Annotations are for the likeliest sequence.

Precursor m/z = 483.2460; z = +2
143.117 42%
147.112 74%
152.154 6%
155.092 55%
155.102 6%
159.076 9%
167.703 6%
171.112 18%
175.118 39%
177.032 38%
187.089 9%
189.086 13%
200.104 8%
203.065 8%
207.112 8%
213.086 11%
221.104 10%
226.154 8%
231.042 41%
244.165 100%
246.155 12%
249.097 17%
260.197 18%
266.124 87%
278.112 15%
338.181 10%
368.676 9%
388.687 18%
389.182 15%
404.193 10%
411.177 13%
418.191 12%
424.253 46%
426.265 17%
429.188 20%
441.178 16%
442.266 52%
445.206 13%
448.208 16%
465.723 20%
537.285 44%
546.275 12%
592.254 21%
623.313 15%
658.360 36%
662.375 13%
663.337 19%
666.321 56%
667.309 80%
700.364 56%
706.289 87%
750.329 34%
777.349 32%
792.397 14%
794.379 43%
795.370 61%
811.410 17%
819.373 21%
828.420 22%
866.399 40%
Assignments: {"147.112": "y1 +K", "260.197": "y2 +L", "700.364": "y5 +YYN", "828.420": "y6 +Q", "266.124": "b2 +HQ", "429.188": "b3 +Y", "592.254": "b4 +Y", "706.289": "b5 +N", "819.373": "b6 +L", "811.410": "y6-17", "249.097": "b2-17", "411.177": "b3-18", "441.178": "internal YYN"}
Interpretation: HQYYNLK
Confidence: 99%
Elemental formula: C45H64N12O12
Calculated monoisotopic mass: 964.4767 Da
Precursor error: +0.8 ppm
Backbone bonds with an ion: 6 of 6
Taxon: Homo sapiens
Precursor neutral mass: 964.477 Da
Order not shown by the fragments: none

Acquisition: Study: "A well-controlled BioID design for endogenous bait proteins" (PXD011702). The sample is from Homo sapiens. Conditions of this sample: strain: HCT116; material: cells; treatment: doxorubicin and biotin; dose: doxorubicin 1 µM; biotin 50 µM; time: 24 h; medium: McCoy's 5A with dialyzed FBS; extract: streptavidin enrichment of biotinylated proteins. Proteins were cut into peptides with trypsin. Acquisition was done on Q Exactive. Fragment m/z values are singly charged equivalents where a charge could be assigned, and as recorded otherwise.